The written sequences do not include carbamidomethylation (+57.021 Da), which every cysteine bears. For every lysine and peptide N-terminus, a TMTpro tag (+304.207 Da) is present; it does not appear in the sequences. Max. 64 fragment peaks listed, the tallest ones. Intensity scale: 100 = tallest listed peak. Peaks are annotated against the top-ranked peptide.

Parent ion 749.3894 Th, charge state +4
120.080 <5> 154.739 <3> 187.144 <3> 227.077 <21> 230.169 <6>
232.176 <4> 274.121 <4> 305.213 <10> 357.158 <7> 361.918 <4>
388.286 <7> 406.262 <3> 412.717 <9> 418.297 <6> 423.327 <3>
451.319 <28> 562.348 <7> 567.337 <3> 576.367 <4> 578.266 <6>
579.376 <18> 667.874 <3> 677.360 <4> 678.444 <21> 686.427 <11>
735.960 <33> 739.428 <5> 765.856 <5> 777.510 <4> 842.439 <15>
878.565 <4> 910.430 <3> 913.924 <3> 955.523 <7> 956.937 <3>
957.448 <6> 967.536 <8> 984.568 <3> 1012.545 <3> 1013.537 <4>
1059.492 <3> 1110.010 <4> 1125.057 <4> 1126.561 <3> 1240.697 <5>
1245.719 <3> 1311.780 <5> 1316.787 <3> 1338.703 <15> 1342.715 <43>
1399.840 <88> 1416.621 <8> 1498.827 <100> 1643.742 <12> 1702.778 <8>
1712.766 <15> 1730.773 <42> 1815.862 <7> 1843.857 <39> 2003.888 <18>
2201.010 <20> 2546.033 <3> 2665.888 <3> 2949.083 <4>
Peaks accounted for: {"451.32": "y1", "579.38": "y2", "678.44": "y3", "777.51": "y4", "878.57": "y5", "1416.62": "b9", "1643.74": "b11", "1730.77": "b12", "1843.86": "b13", "2003.89": "b14", "562.35": "y2-NH3", "567.34": "y7-H2O^2+", "578.27": "b7-NH3^2+", "1712.77": "b12-H2O", "913.92": "b13-NH3^2+", "2201.01": "b16-NH3", "1702.78": "a12", "1815.86": "a13", "120.08": "immonium F", "305.21": "intact tag"}
Proposed peptide: MGFCTDREDINSLCLTVVQK
Est. probability: 99%
Could also be: none found
Mods: only the fixed ones
Elemental formula: C115[13C]14H214N30[15N]4O40S3
Monoisotopic mass: 2993.5270 Da
Error: +0.5 ppm
Matched intensity: 37%
Bond coverage: 10 of 19
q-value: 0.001
Source protein: Hydroxymethylglutaryl-CoA synthase, cytoplasmic (Hmgcs1, P17425)
Precursor neutral mass: 2993.528 Da
Order taken from the database: M1-D9, I10-N11

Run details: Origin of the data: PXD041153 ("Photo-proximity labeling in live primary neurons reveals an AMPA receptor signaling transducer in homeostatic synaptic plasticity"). The sample under study is from Rattus norvegicus. Sample conditions: material: primary neurons. Protease used: trypsin. The mass spectrometer used for acquisition was Orbitrap Exploris 480. These are deconvoluted peaks, so an ion of higher charge, the precursor included, can appear at its 1+ m/z.